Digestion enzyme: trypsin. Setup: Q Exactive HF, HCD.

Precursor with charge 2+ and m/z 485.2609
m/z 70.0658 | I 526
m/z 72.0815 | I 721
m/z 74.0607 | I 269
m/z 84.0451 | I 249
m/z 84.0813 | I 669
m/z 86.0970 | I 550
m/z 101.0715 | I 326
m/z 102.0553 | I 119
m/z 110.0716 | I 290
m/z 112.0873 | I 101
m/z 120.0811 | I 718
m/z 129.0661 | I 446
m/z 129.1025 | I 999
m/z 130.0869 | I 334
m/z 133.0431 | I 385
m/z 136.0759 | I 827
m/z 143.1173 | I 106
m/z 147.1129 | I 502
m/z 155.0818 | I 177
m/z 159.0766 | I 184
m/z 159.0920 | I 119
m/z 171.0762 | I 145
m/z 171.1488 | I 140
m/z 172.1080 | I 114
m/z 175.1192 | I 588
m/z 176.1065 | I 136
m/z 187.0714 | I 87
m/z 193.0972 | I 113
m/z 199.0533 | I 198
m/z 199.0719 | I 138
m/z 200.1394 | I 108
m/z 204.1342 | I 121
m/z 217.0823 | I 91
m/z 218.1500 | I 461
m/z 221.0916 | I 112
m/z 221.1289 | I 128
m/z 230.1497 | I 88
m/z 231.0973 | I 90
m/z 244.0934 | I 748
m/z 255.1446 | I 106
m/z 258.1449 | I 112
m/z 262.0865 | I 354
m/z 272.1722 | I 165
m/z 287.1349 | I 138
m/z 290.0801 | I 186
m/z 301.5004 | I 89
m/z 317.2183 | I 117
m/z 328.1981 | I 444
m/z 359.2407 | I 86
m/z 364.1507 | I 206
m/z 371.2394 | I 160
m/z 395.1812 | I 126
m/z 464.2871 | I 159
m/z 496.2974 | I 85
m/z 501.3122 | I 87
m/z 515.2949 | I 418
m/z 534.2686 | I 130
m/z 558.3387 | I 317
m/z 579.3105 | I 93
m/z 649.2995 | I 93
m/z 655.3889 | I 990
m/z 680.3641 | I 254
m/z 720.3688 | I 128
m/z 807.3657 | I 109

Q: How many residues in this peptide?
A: It contains 11 residues.

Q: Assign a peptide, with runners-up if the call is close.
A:
1) GADAPGAAALR [99%]

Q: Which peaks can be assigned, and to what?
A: {"P immonium": 70.07, "L/I immonium": 86.10, "a2": 101.07, "R-NH3 immonium": 112.09, "b2": 129.07, "y1": 175.12, "b3": 244.09, "y7 2+": 328.20, "y3": 359.24, "y5": 501.31, "y6": 558.34, "y7": 655.39}
Probably co-isolated: C(+57.02)ETDFVAK [z=2] - y1 147.11, y2 218.15, b2 290.08, y3 317.22, y4 464.29, y5 579.31, y6 680.36